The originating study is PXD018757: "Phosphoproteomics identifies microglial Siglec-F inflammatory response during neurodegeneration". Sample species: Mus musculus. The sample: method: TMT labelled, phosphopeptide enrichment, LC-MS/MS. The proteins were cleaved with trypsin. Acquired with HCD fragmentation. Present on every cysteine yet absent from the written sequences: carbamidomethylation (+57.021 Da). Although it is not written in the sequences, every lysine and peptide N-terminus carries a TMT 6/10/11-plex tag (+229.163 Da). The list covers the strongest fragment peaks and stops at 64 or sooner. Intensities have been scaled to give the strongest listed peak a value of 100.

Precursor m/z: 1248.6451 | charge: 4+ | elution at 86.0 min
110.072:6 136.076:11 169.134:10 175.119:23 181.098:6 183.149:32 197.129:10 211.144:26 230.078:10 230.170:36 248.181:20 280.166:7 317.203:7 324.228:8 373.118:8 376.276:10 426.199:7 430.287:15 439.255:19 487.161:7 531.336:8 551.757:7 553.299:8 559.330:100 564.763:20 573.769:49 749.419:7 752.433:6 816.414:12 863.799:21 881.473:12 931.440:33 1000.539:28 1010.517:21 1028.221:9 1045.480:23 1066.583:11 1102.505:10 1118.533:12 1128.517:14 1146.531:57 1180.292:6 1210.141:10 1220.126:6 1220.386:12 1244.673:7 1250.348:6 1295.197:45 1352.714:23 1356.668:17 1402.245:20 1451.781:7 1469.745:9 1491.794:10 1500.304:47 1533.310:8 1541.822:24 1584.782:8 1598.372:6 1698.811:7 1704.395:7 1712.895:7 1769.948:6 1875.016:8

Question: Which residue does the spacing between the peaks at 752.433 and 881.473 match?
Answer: Spacing 129.040 -> glutamate (E), residue mass 129.043.

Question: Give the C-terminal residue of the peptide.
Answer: R (arginine).

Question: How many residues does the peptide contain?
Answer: Peptide length = 37 residues.

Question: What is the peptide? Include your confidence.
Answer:
* SLEPCDNTPIIDNIT(ph)PVVDGISAEKEKYDEEITSLYR: 99%

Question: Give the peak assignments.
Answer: imm(Y) = 136.08, internal-PV-CO = 169.13, y1 = 175.12, internal-PI-CO = 183.15, internal-PV = 197.13, internal-PI = 211.14, internal-DN = 230.08, whole tag = 230.17, b1 = 317.20, internal-PII = 324.23, internal-PCD = 373.12, b2 = 430.29, internal-PIID = 439.26, internal-PCDN = 487.16, a3 = 531.34, internal-PIIDN = 553.30, b3 = 559.33, y6 = 752.43, b5 = 816.41, y18(3+) = 863.80, y7 = 881.47, b6 = 931.44, y22(3+) = 1000.54, y8 = 1010.52, b7 = 1045.48, y13(2+) = 1066.58, a8 = 1118.53, b8-H2O = 1128.52, b8 = 1146.53, y16(2+) = 1210.14, y18(2+) = 1295.20, y19(2+) = 1352.71, b10 = 1356.67, y20(2+) = 1402.25, y21(2+) = 1451.78, b11 = 1469.75, y22-NH3(2+) = 1491.79, y22(2+) = 1500.30, y23-H3PO4(2+) = 1541.82, b12 = 1584.78, y24-H3PO4(2+) = 1598.37, b13 = 1698.81, y26-H3PO4(2+) = 1712.90

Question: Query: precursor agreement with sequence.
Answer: The calculated m/z comes out at 1248.6327, for an error of +9.9 ppm.

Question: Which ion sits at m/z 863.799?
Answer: At m/z 863.799 the ion is y18(3+), which denotes the last 18 residues (GISAEKEKYDEEITSLYR), charge 3+.

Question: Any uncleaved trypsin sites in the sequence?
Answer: Yes, 2; the enzyme did not cut after K25 and K27.

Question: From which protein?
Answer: Kinesin heavy chain isoform 5C (Kif5c, P28738), residues 389 to 425; it is shared, with other genes numbering 2.